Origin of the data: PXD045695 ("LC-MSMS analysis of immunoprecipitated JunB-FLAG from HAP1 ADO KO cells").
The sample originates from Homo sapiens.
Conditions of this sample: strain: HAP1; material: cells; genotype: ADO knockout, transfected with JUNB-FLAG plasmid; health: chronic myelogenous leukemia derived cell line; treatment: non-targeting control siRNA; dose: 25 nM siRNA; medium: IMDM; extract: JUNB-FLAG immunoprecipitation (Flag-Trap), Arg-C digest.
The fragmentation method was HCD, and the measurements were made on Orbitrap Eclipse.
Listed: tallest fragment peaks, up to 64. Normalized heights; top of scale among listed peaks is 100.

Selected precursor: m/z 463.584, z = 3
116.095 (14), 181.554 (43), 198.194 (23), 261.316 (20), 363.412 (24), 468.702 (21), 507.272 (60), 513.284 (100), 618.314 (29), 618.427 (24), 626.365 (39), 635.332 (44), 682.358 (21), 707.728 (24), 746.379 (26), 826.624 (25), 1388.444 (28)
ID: RVQELQQGAFGR
Confidence: 90%
Mods: none | Chemical formula: C59H97N21O18 | Monoisotopic mass: 1387.7320 Da | Share of listed intensity explained: 43% | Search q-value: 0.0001 | From protein: ATP-dependent RNA helicase DDX54 (DDX54, Q8TDD1) | Protein positions: 857-868 | Measured neutral mass: 1387.730 Da | Residues the ladder does not order: R1-E4, G8-R12
Ions assigned:
y5: 507.272
y6: 635.332
b4: 513.284
b5: 626.365